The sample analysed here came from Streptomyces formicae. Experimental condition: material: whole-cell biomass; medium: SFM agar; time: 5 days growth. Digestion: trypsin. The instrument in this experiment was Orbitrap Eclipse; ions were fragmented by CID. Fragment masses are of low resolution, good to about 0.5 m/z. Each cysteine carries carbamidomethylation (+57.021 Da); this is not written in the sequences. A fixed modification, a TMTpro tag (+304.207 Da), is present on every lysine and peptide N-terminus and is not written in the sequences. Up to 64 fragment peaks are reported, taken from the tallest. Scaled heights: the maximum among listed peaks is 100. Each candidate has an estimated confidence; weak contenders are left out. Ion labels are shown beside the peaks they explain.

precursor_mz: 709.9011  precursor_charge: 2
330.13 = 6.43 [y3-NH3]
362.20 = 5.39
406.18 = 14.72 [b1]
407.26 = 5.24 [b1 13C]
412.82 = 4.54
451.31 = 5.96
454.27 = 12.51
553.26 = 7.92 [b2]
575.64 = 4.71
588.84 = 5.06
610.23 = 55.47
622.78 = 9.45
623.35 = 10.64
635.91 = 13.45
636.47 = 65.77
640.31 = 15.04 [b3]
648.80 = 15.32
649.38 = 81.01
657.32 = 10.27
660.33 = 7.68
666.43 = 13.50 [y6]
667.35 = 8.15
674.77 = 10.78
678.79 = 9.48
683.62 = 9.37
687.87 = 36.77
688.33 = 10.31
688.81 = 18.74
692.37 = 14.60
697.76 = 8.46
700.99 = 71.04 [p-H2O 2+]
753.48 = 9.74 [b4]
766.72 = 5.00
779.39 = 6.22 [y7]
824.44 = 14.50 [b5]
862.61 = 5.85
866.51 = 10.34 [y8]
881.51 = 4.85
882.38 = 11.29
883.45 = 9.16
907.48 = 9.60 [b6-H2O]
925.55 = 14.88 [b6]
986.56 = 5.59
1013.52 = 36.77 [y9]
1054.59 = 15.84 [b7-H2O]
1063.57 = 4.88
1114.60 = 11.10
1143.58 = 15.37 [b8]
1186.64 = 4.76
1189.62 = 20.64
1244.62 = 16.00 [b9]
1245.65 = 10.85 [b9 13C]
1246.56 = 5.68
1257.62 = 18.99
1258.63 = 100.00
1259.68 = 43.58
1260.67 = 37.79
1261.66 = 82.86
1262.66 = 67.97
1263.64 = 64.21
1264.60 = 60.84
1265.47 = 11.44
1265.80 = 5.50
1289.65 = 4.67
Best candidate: TFSLATFATR, 99%
Modified residues: only the fixed ones; Formula: C59[13C]7H104N14[15N]2O18; Mass error: -1.0 ppm; Protein match: NADH-quinone oxidoreductase (KY5_4713, A0A291QDF5); Location: 433-442; Observed mass: 1417.788 Da; Residues whose order the peaks leave open: F7-A8